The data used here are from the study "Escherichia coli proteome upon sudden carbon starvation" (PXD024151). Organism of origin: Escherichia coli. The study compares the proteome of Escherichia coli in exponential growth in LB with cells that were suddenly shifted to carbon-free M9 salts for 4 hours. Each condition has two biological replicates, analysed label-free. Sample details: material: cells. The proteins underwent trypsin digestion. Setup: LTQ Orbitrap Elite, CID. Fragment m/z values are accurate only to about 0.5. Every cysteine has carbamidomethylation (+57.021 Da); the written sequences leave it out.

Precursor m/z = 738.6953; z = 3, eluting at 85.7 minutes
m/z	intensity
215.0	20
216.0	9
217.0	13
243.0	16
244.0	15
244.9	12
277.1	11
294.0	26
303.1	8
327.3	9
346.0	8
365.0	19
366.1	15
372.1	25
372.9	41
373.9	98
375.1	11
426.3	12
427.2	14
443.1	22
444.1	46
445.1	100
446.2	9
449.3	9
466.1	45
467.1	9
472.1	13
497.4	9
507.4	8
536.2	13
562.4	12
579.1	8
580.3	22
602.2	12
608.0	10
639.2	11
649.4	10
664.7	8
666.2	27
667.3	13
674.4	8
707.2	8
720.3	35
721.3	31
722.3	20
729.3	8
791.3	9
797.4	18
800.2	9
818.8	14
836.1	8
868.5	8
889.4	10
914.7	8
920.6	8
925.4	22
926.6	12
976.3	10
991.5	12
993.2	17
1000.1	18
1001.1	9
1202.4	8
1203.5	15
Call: DNNQPTKLYGASGAMSIYQR (prob. 0.99)
Explained intensity: 26% | Backbone bonds with an ion: 10 of 19 | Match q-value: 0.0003 | Measured neutral mass: 2213.064 Da | Residues the ladder does not order: D1-N2, N3-Q4, P5-A11, Q19-R20
Matched peaks:
- y2, 303.1
- a4, 444.1
- y3-NH3, 449.3
- y3, 466.1
- y3 13C, 467.1
- b4, 472.1
- y4, 579.1
- b11++, 602.2
- y5, 666.2
- y5 13C, 667.3
- y6, 797.4
- b16++, 818.8
- y7, 868.5
- y8, 925.4
- y8 13C, 926.6
- y18++, 993.2
- b11, 1202.4